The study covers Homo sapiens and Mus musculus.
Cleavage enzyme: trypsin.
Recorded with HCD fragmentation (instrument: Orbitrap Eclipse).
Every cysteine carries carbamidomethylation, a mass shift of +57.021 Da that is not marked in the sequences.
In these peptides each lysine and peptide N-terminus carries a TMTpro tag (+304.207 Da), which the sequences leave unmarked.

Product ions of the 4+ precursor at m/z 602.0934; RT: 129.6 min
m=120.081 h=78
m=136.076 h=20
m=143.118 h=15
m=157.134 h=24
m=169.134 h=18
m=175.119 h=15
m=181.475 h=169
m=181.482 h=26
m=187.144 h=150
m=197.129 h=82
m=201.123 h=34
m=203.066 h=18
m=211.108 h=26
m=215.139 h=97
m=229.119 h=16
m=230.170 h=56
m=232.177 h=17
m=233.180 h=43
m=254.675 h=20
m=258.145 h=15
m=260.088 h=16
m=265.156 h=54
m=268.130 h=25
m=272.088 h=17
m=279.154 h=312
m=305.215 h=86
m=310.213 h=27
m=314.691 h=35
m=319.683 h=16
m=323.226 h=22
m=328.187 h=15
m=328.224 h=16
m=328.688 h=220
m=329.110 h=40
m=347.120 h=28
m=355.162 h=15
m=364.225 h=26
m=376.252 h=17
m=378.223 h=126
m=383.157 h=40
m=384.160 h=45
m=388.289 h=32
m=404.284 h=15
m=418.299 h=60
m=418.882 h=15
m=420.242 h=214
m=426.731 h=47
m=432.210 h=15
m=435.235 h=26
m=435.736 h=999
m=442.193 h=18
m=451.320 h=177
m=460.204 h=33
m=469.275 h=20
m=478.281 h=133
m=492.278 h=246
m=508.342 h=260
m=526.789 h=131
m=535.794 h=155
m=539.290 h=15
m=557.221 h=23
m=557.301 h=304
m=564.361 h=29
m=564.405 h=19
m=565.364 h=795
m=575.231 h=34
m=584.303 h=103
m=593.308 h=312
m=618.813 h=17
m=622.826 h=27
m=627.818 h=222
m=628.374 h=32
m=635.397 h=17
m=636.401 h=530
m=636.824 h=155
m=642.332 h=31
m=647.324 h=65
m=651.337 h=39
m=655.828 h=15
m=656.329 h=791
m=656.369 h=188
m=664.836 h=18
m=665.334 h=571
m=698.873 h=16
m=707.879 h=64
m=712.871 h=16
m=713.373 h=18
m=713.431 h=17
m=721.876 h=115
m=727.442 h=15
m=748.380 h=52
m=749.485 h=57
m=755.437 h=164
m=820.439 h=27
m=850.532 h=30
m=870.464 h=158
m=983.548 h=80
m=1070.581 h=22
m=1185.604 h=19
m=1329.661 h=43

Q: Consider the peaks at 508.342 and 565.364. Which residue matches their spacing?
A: The spacing comes out at 57.022. That corresponds to glycine (G), residue mass 57.021.

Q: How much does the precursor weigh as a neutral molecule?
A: In daltons, 2404.344, from (m/z − 1.00728) × 4.

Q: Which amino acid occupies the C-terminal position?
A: Lysine, K.

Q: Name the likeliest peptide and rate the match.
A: N[Deamidated]HVVDISDSGLITIAGGK
Match confidence: 99%

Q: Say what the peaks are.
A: int(IT-CO) at 187.14; int(IT-H2O) at 197.13; int(IS) at 201.12; int(SD) at 203.07; int(IT) at 215.14; int(DI) at 229.12; y2^2+ at 254.68; int(SGL) at 258.15; int(DSG) at 260.09; b2^2+ at 279.15; whole tag at 305.22; int(LIT-H2O) at 310.21; b3-H2O^2+ at 319.68; int(VDI) at 328.19; int(LIT) at 328.22; b3^2+ at 328.69; int(SDSG) at 347.12; b4^2+ at 378.22; b1 at 420.24; b5-H2O^2+ at 426.73; b5^2+ at 435.74; y1 at 451.32; b6^2+ at 492.28; y2 at 508.34; b7-H2O^2+ at 526.79; b7^2+ at 535.79; b2-H2O at 539.29; b2 at 557.30; y3 at 565.36; b8-H2O^2+ at 584.30; b8^2+ at 593.31; b9-H2O^2+ at 627.82; a3 at 628.37; y4 at 636.40; b9^2+ at 636.82; b10-H2O^2+ at 656.33; b3 at 656.37; b10^2+ at 665.33; b11-H2O^2+ at 712.87; b11-H2O^2+ isotope at 713.37; b11^2+ at 721.88; a4 at 727.44; y5 at 749.49; b4 at 755.44; y6 at 850.53; b5 at 870.46; b6 at 983.55; b7 at 1070.58; b8 at 1185.60; b10 at 1329.66